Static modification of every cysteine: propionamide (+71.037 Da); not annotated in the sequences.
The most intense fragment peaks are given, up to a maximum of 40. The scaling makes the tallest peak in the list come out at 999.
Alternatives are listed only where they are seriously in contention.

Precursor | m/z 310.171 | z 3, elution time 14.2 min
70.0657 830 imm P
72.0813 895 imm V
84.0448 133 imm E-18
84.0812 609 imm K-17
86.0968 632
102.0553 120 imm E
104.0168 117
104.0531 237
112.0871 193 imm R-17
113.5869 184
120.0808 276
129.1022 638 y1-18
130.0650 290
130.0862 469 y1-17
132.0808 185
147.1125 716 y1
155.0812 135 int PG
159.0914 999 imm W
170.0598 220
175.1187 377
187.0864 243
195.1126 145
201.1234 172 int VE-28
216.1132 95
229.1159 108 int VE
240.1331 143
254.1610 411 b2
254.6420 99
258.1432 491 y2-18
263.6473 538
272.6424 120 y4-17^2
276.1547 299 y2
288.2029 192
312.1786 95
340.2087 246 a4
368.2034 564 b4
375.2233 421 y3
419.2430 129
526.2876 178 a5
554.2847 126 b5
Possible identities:
1) RPGGWVEK (firm, 99%)
Mods: none | Elemental formula: C42H65N13O11 | Explained intensity: 68% | Cleavages seen: 5 of 7 | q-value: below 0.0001 | Source protein: Sodium/potassium-transporting ATPase subunit alpha-1 (ATP1A1, P05023) | Location: 1012-1019 | Protein's organism: Homo sapiens | Neutral mass: 927.491 Da

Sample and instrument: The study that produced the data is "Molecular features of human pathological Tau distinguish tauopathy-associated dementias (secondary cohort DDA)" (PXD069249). This one is from Homo sapiens. Sample conditions: material: brain tissue, Brodmann area 39; extract: sarkosyl-insoluble fraction; clinical group: progressive supranuclear palsy. Enzymatic digestion was performed using trypsin. The measurements used Q Exactive HF as the mass spectrometer and HCD for fragmentation.